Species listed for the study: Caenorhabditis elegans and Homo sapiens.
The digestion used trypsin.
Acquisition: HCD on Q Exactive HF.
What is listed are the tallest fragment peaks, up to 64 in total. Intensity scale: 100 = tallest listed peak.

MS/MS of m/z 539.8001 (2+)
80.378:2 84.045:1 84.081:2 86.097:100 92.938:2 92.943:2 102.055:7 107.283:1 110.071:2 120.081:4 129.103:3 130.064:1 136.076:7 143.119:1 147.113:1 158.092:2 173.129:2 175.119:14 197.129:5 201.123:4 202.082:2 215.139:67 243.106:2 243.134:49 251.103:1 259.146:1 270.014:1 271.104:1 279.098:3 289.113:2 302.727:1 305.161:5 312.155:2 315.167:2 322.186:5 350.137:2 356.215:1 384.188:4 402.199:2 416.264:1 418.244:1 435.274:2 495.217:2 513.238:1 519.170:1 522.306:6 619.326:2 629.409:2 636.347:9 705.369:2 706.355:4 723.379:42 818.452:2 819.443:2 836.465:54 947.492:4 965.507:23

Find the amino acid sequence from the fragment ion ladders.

Given a precursor m/z of 539.8001 and a charge of 2+, the neutral mass equals 1077.586 Da.

y series, C-terminal end first, starting from the mass of water plus a proton (19.018):
y1 175.119: +156.101 = R
y2 322.186: +147.067 = F
y3 435.274: +113.088 = L/I
y4 522.306: +87.032 = S
y5 636.347: +114.041 = N
y6 723.379: +87.032 = S
y7 836.465: +113.086 = L/I
y8 965.507: +129.042 = E
Gap between the last y ion and the whole peptide (MH+): 113.09 = L/I

b fragments, read from the N-terminus, starting with one proton (1.007):
b2 243.134: +242.127 = possibly E + L/I, or K + N (order not shown)
b3 356.215: +113.081 = L/I

Peptide matched to the spectrum: IEISNSLFR, computed mass 1077.582 Da. The mass differences alone cannot distinguish L from I.

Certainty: confident
Peak labels: y1 at 175.119 | y2 at 322.186 | y3 at 435.274 | y4 at 522.306 | y5 at 636.347 | y6 at 723.379 | y7 at 836.465 | y8 at 965.507 | b2 at 243.134 | b3 at 356.215 | y1-17 at 158.092 | y2-17 at 305.161 | y3-17 at 418.244 | y5-17 at 619.326 | y6-18 at 705.369 | y6-17 at 706.355 | y7-18 at 818.452 | y7-17 at 819.443 | y8-18 at 947.492 | a2 at 215.139 | IS-28 internal at 173.129 | IS internal at 201.123 | SN internal at 202.082 | SNS-18 internal at 271.104 | SNS internal at 289.113 | ISN internal at 315.167 | ISNS internal at 402.199 | E-18 immonium at 84.045 | L/I immonium at 86.097 | E immonium at 102.055 | F immonium at 120.081